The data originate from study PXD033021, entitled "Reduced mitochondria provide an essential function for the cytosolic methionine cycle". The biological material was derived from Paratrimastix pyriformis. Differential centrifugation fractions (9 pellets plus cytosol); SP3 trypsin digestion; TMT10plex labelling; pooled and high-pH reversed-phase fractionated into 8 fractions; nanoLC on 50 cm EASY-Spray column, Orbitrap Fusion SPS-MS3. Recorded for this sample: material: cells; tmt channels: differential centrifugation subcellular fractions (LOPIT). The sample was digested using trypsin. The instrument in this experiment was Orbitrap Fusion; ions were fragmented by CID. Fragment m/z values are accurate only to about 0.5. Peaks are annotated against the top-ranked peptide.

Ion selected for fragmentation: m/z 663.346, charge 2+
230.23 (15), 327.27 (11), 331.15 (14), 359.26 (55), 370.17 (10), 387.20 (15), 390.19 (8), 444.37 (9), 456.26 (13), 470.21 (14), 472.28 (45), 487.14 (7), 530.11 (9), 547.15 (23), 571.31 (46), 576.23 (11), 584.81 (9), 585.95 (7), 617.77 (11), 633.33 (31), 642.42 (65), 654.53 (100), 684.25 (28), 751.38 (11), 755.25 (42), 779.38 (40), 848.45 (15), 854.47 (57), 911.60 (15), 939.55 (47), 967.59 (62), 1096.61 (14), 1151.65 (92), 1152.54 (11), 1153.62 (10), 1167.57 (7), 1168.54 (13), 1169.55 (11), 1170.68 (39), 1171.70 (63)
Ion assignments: [(387.20, "y3"), (547.15, "y4"), (684.25, "y5"), (755.25, "y6"), (854.47, "y7"), (967.59, "y8"), (359.26, "b1"), (472.28, "b2"), (571.31, "b3"), (642.42, "b4"), (779.38, "b5"), (390.19, "b5^2+"), (939.55, "b6"), (470.21, "b6^2+"), (1151.65, "b8"), (370.17, "y3-NH3"), (530.11, "y4-NH3"), (331.15, "a1"), (444.37, "a2"), (751.38, "a5"), (654.53, "precursor-H2O^2+"), (1152.54, "b8 isotope")]
Best candidate: (tmt)-EIVAHC(cam)PDR
Confidence in the match: 0.99
Elemental formula: C53[13C]4H93N16[15N]O17S | Theoretical neutral mass: 1324.6761 Da | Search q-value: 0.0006 | From protein: DEAD-box ATP-dependent RNA helicase 28 (PAPYR_582, A0ABQ8UTZ3) | Location: 571-579 | Residues whose order the peaks leave open: P7-D8